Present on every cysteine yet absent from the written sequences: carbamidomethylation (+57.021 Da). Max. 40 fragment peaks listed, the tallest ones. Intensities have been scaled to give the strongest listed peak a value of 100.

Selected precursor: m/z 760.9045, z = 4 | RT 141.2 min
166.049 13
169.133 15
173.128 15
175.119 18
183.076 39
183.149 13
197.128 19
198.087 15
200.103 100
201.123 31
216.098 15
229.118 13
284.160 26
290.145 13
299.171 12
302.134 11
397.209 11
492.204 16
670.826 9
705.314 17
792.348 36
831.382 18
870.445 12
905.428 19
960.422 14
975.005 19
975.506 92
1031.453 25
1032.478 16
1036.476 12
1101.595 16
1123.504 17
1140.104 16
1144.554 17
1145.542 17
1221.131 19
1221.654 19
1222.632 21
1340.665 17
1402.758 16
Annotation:
m/z 831.382: y7
m/z 960.422: y8
m/z 1031.453: y9
m/z 1144.554: y10
m/z 1340.665: y12
m/z 670.826: y12++
m/z 1221.131: y21++
m/z 200.103: b2
m/z 299.171: b3
m/z 183.076: b2-NH3
Possible identities:
* AQVTTVYETLERPLVPVLAEMEMHGVK (confidence 0.90)
Molecular formula: C135H222N34O41S2 | Calculated mass: 3039.5773 Da | Mass error: +3.8 ppm | Intensity explained: 31% | Cleavages seen: 8 of 26 | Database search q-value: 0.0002 | Protein match: DNA polymerase I (polA, Q5LLS7) | Organism: Ruegeria pomeroyi | Precursor neutral mass: 3039.589 Da | Residues the ladder does not order: A1-Q2, T4-V6, Y7-V15, P16-V17, M21-K27

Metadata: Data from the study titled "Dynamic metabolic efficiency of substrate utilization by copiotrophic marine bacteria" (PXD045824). Species listed for the study: Alteromonas macleodii and Ruegeria pomeroyi DSS-3. Sample details: strain: DSS-3; material: cells; medium: acetate. Enzymatic digestion was performed using trypsin. Acquisition instrument: Orbitrap Fusion.